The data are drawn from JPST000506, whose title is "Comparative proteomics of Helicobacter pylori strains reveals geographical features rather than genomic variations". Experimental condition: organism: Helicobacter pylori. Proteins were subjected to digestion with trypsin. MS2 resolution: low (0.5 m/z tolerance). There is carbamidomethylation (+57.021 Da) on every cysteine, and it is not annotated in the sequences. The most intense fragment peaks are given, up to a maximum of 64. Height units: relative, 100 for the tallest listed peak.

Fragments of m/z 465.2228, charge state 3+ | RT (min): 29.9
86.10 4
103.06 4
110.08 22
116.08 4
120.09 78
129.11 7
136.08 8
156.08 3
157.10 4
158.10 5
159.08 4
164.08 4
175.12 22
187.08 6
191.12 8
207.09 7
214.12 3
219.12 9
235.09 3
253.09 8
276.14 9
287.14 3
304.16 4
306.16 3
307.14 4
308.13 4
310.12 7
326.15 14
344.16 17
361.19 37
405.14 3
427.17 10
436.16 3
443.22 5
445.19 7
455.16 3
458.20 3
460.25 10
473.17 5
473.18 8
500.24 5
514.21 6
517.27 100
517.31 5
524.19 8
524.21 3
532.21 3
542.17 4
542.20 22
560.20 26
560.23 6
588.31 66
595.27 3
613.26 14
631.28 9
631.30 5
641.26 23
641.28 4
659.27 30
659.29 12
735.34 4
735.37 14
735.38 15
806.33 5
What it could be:
- M[+15.9949]AIIPASMDMVAK	30%
Annotated peaks:
86.10  imm L/I
110.08  b2++ or y2++
120.09  a1+
191.12  a2+
219.12  b2+
304.16  a3+
307.14  b6++
427.17  b4-H2O+ or y8++
445.19  b4+
524.19  b5-H2O+
542.20  b5+
588.31  y11++
613.26  b6+